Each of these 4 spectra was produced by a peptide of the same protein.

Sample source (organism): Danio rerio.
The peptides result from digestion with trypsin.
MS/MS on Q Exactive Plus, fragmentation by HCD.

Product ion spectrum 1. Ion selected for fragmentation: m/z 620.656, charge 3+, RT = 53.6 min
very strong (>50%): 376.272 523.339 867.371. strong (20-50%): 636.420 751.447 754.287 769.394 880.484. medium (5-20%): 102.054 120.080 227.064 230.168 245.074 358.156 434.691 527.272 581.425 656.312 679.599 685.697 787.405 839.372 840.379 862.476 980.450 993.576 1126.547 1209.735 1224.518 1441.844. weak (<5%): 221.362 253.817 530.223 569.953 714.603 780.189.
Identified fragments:
y1 +K(+229.16) 376.272
y2 +F 523.339
y3 +L 636.420
y4 +D 751.447
y5 +E 880.484
y6 +I 993.576
b4 754.287
b5 +L 867.371
b6 +I 980.450
b8 +ED 1224.518
y5-18 862.476
b3-98 527.272
b4-98 656.312
b5-98 769.394
b8-98 1126.547
a5 839.372
internal-ED-18 227.064
internal-ED 245.074
internal-IED 358.156
Imm-E 102.054
Imm-F 120.080
cleaved tag 230.168
a5 13C 840.379
Match: (+229.16)-NS(+79.97)NELIEDLFK(+229.16) (high)

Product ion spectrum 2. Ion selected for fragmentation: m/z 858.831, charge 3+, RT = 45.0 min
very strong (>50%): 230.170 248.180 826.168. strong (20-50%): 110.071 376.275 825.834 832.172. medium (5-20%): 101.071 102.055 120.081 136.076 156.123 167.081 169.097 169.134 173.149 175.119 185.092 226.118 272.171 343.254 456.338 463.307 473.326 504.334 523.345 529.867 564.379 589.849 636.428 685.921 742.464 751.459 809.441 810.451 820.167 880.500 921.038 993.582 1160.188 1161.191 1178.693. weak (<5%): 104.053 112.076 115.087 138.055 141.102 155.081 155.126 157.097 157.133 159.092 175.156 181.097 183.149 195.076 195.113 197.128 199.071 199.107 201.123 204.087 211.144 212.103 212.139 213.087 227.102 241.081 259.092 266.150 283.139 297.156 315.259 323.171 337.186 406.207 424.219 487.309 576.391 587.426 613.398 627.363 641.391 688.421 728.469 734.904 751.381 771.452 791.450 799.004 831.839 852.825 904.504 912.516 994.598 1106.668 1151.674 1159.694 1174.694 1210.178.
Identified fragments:
y1 +K(+229.16) 376.275
y2 +F 523.345
y3 +L 636.428
y4 +D 751.459
y5 +E 880.500
y6 +I 993.582
y7 +L 1106.668
b1 +(+229.16)-K(+229.16) 587.426
b3(2+) +K(+229.16)N 529.867
b6(2+) +S(+79.97)NE 734.904
b7(2+) +L 791.450
b9(2+) +IE 912.516
b4-98(2+) 564.379
b6-98(2+) 685.921
b7-98(2+) 742.464
b8-98(2+) 799.004
b10-98(2+) 921.038
parent-98(3+) 826.168
parent-18(3+) 852.825
Imm-E 102.055
Imm-F 120.081
cleaved tag 230.170
Match: (+229.16)-K(+229.16)K(+229.16)NS(+79.97)NELIEDLFK(+229.16) (high)

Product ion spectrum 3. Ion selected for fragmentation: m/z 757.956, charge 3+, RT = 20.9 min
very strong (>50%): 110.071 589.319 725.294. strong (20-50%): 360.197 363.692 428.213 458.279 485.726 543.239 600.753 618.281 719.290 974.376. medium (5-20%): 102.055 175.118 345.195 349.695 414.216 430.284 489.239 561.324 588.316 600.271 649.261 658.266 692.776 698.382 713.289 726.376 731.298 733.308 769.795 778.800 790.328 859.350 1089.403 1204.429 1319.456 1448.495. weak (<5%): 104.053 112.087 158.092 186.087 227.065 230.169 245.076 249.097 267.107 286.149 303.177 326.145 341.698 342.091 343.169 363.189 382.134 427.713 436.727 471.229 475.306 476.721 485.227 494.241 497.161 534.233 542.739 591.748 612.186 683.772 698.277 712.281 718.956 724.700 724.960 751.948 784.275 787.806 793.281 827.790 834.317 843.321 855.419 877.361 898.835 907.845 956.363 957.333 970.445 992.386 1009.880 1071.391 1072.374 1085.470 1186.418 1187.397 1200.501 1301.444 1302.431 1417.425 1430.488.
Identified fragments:
y1 +R 175.118
y2 +Q 303.177
y3 +G 360.197
y4 +E 489.239
y5 +E 618.281
y6 +D 733.308
y7 +G 790.328
y8 +S(+79.97) 957.333
y12 1417.425
b1 +(+229.16)-D 345.195
b2 +L 458.279
b3 +M 589.319
b4 +H 726.376
b4(2+) 363.692
b5 +E 855.419
b5(2+) 428.213
b6 +D 970.445
b6(2+) 485.726
b7 +D 1085.470
b7(2+) 543.239
b8 +D 1200.501
b8(2+) 600.753
b9(2+) +D 658.266
b12(2+) +S(+79.97)GD 827.790
y1-17 158.092
y2-17 286.149
y3-17 343.169
y4-18 471.229
y5-18 600.271
y8-98 859.350
y9-98 974.376
y10-98 1089.403
y11-98 1204.429
y12-98 1319.456
y13-98 1448.495
y14-98(2+) 793.281
b6-18(2+) 476.721
b7-18(2+) 534.233
b8-18(2+) 591.748
b9-18(2+) 649.261
b10-98(2+) 692.776
b12-98(2+) 778.800
b13-98(2+) 843.321
b14-98(2+) 907.845
a2 430.284
a3 561.324
a4 698.382
parent-98(3+) 725.294
parent-18(3+) 751.948
internal-GQ 186.087
internal-ED-18 227.065
internal-ED 245.076
internal-HE-18 249.097
internal-HE 267.107
internal-HED 382.134
internal-HEDD 497.161
Imm-E 102.055
Imm-M 104.053
Imm-H 110.071
Imm-R-17 112.087
cleaved tag 230.169
Match: (+229.16)-DLMHEDDDDS(+79.97)GDEEGQR (high)

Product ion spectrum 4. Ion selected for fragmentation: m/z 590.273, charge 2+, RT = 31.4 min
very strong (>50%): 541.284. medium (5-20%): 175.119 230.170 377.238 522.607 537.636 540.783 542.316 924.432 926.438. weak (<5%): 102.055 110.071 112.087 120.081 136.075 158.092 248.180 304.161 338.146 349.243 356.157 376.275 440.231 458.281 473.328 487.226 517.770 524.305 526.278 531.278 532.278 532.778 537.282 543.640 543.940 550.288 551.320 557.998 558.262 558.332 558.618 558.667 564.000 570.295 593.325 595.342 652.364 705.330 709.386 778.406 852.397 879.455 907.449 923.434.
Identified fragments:
y1 +R 175.119
y2 +E 304.161
b1 +(+229.16)-F 377.238
b2 +F 524.305
b3 +A 595.342
b4 +G 652.364
b5 +G 709.386
y1-17 158.092
y5-98 487.226
y6-98 558.262
y7-98 705.330
b6-98 778.406
b7-98 907.449
a1 349.243
parent-98(2+) 541.284
Imm-E 102.055
Imm-R-17 112.087
Imm-F 120.081
cleaved tag 230.170
Match: (+229.16)-FFAGGS(+79.97)ER (high)

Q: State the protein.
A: NSFL1 cofactor p47 (nsfl1c, Q5U3U1).

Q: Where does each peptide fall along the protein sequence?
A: DLMHEDDDDSGDEEGQR (76-92), FFAGGSER (93-100), KKNSNELIEDLFK (111-123), NSNELIEDLFK (113-123).

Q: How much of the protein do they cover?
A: 10%, that is 38 of 372 residues.